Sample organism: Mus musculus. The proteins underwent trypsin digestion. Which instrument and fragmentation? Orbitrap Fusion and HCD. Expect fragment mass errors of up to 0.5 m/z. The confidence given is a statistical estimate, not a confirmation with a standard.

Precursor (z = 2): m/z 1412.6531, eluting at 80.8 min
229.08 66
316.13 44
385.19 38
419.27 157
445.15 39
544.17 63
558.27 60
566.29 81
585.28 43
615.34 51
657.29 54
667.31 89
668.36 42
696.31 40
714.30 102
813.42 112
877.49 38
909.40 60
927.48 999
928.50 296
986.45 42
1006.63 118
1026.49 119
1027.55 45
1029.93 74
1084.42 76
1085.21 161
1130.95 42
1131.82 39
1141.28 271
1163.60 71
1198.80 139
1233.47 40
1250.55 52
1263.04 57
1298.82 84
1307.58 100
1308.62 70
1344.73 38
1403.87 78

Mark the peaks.
419.27 (y5), 566.29 (y6), 667.31 (y7), 927.48 (y9), 1026.49 (y10), 1163.60 (y11), 1250.55 (y12), 1307.58 (y13), 1006.63 (y18 2+), 1084.42 (y20 2+), 1141.28 (y21 2+), 1198.80 (y22 2+), 1263.04 (y23 2+), 1298.82 (y24 2+), 229.08 (b2), 544.17 (b5), 657.29 (b6), 714.30 (b7), 813.42 (b8), 909.40 (y9-H2O), 696.31 (b7-H2O), 1403.87 (parent-H2O 2+), 668.36 (y7 M+1), 928.50 (y9 M+1), 1027.55 (y10 M+1), 1308.62 (y13 M+1)

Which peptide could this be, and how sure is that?
VEAEDLGVYYCFQGSHVPYTFGGGTK, confident, 99%

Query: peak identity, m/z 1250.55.
m/z 1250.55: y12, the last 12 residues (SHVPYTFGGGTK), charge 1+.